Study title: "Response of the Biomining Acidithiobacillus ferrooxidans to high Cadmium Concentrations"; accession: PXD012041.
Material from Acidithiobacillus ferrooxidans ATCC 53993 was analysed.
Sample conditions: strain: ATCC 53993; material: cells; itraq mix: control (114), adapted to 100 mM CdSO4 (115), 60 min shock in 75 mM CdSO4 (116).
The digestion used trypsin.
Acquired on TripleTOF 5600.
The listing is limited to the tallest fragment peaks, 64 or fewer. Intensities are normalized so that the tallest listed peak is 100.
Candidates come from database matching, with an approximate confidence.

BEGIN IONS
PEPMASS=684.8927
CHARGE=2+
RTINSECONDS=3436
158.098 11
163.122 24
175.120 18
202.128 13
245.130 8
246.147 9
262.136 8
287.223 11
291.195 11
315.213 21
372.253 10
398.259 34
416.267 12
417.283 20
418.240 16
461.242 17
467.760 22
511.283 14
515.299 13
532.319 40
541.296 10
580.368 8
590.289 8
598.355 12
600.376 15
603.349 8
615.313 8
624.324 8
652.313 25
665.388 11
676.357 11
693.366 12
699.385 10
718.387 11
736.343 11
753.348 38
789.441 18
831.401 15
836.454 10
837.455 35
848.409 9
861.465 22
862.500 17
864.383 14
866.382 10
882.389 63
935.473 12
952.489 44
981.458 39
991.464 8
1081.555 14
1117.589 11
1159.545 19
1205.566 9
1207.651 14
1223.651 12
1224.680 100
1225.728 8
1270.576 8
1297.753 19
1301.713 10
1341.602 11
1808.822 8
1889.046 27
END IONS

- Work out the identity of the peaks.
  y1 at 175.12 | y4 at 532.32 | y6 at 718.39 | y8 at 952.49 | b2 at 580.37 | b5 at 837.46 | b6^2 at 467.76 | b7^2 at 541.30 | y3-NH3 at 418.24 | y4-NH3 at 515.30 | y8-NH3 at 935.47

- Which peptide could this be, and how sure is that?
    [iTRAQ4plex]-K[iTRAQ4plex]YAGEPFLR (99%)

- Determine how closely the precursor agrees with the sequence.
  The deviation from the calculated m/z of 684.8975 is -7.1 ppm.

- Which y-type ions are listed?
  y1, y4, y6 and y8.

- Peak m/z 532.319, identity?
  The peak at m/z 532.319 is y4: the last 4 residues (PFLR), charge 1+.

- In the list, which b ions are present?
  b2, b5, b6 and b7.